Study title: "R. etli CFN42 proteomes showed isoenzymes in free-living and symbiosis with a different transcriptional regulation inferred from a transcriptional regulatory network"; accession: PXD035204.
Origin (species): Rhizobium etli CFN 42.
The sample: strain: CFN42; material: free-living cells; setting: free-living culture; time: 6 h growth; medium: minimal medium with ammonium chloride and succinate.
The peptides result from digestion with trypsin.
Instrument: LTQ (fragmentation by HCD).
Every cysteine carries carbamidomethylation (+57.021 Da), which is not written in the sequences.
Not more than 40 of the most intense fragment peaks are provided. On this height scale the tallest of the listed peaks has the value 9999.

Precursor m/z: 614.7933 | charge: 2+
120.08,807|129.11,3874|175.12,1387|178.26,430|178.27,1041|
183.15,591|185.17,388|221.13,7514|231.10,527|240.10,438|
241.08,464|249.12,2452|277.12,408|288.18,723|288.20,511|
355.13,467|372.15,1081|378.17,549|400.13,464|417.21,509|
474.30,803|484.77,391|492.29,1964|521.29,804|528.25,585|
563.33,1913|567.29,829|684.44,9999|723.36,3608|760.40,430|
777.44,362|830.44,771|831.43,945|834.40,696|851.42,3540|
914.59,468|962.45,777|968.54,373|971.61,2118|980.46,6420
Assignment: TFEQCAGFLR
How sure: firm
Alternatives: nothing close
Mods: only the fixed ones
Chemical formula: C54H81N15O16S
Calculated monoisotopic mass: 1227.5706 Da
Backbone bonds with an ion: 7 of 9
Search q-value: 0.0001
From protein: Small ribosomal subunit protein bS1 (RHE_CH00891, Q2KBT4)
Location: 545-554
Protein's organism: Rhizobium etli
Measured neutral mass: 1227.572 Da
Order taken from the database: T1-F2, G7-F8
Fragment ions:
| m/z | ion |
|---|---|
| 120.08 | immonium F |
| 175.12 | y1 |
| 221.13 | a2 |
| 249.12 | b2 |
| 277.12 | int FE |
| 288.20 | y2 |
| 378.17 | b3 |
| 492.29 | y4 |
| 563.33 | y5 |
| 723.36 | y6 |
| 834.40 | y7-17 |
| 851.42 | y7 |
| 962.45 | y8-18 |
| 980.46 | y8 |